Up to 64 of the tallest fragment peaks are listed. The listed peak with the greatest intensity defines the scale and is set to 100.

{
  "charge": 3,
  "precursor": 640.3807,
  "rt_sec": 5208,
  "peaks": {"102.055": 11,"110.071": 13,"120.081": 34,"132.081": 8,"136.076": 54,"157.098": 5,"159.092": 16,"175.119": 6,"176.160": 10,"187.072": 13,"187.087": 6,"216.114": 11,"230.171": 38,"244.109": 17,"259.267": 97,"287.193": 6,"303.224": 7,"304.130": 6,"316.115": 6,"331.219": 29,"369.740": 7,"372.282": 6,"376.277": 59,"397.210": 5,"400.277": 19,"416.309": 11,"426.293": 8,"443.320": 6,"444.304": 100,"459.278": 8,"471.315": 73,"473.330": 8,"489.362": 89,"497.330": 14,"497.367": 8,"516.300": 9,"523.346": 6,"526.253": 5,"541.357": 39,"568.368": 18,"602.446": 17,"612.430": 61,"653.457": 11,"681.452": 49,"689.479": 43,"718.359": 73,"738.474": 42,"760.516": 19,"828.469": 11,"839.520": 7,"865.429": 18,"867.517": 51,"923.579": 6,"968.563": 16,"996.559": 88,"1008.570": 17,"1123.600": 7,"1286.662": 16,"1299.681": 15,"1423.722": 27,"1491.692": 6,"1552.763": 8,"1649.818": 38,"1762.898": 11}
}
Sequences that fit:
* [+229.1629]-GLAPLGEEYASILK[+229.1629] (confidence 0.99)
Molecular formula: C83[13C]8H149N17[15N]2O25
Precursor mass error: +1.1 ppm
Intensity explained: 50%
Backbone bonds with an ion: 13 of 13
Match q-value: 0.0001
Species: Bacillus subtilis
Precursor neutral mass: 1918.120 Da
Stretches of unproven order: none
Interpreted peaks: E immonium 102.055, Y immonium 136.076, int. GE 187.072, whole tag 230.171, b(1) 287.193, int. GEE 316.115, a(2) 372.282, y(1) 376.277, int. PLGE 397.210, b(2) 400.277, a(3) 443.320, b(3) 471.315, y(2) 489.362, int. PLGEE 526.253, b(4) 568.368, y(3) 602.446, a(5) 653.457, b(5) 681.452, y(4) 689.479, b(6) 738.474, y(5) 760.516, a(7) 839.520, b(7) 867.517, y(6) 923.579, a(8) 968.563, b(8) 996.559, b(11)-H2O 1299.681
Probable second peptide in the scan: [+229.1629]-TGAGSDFLGWVDLPEHYDK[+229.1629]EEFAR, 5+, precursor 640.33. Ions: y(1) 175.119, b(3) 459.278, b(4) 516.300, b(6) 718.359, b(7) 865.429, y(6) 1008.570, y(7) 1123.600, y(8) 1286.662, y(9) 1423.722, y(10) 1552.763, y(11) 1649.818, y(12) 1762.898

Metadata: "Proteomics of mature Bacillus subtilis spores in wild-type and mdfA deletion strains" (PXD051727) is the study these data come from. Source species: Bacillus subtilis PY79. Recorded for this sample: strain: PY79; material: mature spores; extract: high pH reversed-phase peptide fraction; fraction: 4. Proteolysis was carried out with trypsin. MS used: Orbitrap Fusion.